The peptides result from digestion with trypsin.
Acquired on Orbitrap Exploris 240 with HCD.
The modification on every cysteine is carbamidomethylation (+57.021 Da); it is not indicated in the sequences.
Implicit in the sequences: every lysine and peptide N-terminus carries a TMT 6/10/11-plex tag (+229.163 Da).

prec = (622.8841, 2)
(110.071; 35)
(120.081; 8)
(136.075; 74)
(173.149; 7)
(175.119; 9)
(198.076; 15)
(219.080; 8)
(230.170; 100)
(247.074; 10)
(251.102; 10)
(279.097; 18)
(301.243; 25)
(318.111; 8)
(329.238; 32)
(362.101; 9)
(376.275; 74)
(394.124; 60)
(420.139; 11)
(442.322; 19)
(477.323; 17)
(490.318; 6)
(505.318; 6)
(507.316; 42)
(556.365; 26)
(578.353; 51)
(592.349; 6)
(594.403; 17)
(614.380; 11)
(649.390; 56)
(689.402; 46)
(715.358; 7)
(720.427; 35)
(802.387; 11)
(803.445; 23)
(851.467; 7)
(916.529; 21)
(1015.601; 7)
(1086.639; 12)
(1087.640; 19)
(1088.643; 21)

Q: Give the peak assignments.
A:
- 376.28: y1
- 505.32: y2
- 592.35: y3
- 689.40: y4
- 803.45: y5
- 916.53: y6
- 329.24: b1
- 442.32: b2
- 556.37: b3
- 301.24: a1
- 230.17: whole tag

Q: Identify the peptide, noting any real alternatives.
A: VINPSEK
How sure: 0.99